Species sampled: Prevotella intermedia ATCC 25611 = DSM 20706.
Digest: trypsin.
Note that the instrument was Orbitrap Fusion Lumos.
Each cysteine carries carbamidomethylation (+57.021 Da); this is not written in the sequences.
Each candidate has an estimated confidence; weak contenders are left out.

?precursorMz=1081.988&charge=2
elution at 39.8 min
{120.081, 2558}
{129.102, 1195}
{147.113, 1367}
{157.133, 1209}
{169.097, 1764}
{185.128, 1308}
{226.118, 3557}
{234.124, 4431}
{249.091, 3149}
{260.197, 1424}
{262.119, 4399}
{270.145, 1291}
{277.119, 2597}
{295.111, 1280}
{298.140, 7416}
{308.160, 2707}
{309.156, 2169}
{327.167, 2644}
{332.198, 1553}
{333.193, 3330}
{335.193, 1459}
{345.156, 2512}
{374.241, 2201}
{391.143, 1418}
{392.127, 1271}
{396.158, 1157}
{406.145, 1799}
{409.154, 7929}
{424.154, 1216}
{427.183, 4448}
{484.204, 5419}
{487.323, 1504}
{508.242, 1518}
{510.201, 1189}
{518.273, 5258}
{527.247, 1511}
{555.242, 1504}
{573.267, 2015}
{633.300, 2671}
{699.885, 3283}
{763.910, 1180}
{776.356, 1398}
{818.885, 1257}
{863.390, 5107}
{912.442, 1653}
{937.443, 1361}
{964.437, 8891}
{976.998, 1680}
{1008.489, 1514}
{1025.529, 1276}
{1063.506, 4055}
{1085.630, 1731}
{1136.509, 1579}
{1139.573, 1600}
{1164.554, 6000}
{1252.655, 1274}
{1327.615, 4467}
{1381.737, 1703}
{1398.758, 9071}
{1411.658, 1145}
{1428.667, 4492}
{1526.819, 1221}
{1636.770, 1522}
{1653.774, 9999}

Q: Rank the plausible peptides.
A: NFM(+15.99)TPQTYTVTSE(+14.02)DGQWK (highly likely)

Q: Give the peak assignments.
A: 1653.774 y14+; 964.437 y8+; 409.154 b3+; 1164.554 y10+; 518.273 y4+; 863.390 y7+; 1428.667 y12+; 1327.615 y11+; 234.124 a2+; 262.119 b2+; 1063.506 y9+; 226.118 PQ internal; 333.193 y2+; 249.091 M(+15.99)T internal; 633.300 y5+; 327.167 TPQ internal; 120.081 immonium F; 345.156 b3-CH4SO+; 309.156 TPQ-H2O internal; 391.143 b3-H2O+; 776.356 y6+; 147.113 y1+; 295.111 FM(+15.99) internal; 392.127 b3-NH3+; 818.885 y14-NH3++; 129.102 y1-H2O+; 510.201 b4+; 396.158 FM(+15.99)T internal

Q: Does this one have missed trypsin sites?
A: No site was missed.

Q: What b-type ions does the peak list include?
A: b2, b3 and b4.

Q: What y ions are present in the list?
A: y1, y2, y4, y5, y6, y7, y8, y9, y10, y11, y12 and y14.

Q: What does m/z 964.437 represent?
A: Ion y8+ is the peak at m/z 964.437: the last 8 residues (TSEDGQWK), charge 1+.